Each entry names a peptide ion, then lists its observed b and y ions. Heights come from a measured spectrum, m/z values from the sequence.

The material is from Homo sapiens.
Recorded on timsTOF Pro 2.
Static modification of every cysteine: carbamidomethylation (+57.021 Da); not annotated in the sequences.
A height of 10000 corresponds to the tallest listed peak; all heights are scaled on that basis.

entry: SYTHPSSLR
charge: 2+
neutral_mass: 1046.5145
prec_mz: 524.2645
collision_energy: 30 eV
productMz: [375.235, 462.267, 489.209, 559.320, 696.379, 797.426]
ab: [992, 764, 6338, 10000, 2520, 3206]
ion: ["y3+", "y4+", "b4+", "y5+", "y6+", "y7+"]

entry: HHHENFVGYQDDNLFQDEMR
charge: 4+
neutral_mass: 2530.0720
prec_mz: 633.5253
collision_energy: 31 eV
productMz: [271.117, 275.125, 306.159, 328.138, 401.673, 412.184, 413.182, 435.202, 451.207, 469.724, 479.718, 541.227, 550.229, 561.249, 625.279, 655.270, 678.288, 682.792, 740.305, 797.327, 802.338, 825.356, 853.869, 901.406, 927.403, 938.440, 958.428, 1052.483, 1121.491]
ab: [2773, 2017, 2227, 2479, 2227, 1807, 1177, 2142, 1344, 2017, 3572, 2354, 6890, 1722, 2142, 1008, 5674, 2354, 1428, 4495, 966, 10000, 883, 1765, 1765, 1050, 1050, 420, 462]
ion: ["b4++", "b2+", "y2+", "b5++", "b6++", "b3+", "y6++", "y3+", "b7++", "y7++", "b8++", "b4+", "y4+", "b9++", "b10++", "b5+", "y5+", "b11++", "b12++", "b13++", "b6+", "y6+", "b14++", "b7+", "b15++", "y7+", "b8+", "y8+", "b9+"]

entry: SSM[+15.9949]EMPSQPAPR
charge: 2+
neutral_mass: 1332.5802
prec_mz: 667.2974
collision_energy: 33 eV
productMz: [343.209, 440.262, 451.149, 582.190, 752.405, 883.445, 1012.488]
ab: [10000, 7310, 4231, 5259, 6538, 5898, 4102]
ion: ["y3+", "y4+", "b4+", "b5+", "y7+", "y8+", "y9+"]

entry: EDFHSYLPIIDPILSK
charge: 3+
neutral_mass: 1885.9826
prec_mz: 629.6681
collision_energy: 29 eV
productMz: [234.145, 279.186, 347.229, 446.695, 495.222, 498.310, 529.204, 557.366, 616.236, 672.393, 714.346, 779.299, 785.477, 879.477, 892.384, 898.561, 989.436, 995.614]
ab: [2686, 7314, 2551, 2483, 10000, 4966, 739, 6177, 1343, 3826, 739, 1611, 3892, 1812, 4026, 1677, 1744, 872]
ion: ["y2+", "y5++", "y3+", "b7++", "b8++", "y9++", "b4+", "y5+", "b5+", "y6+", "b12++", "b6+", "y7+", "y15++", "b7+", "y8+", "b8+", "y9+"]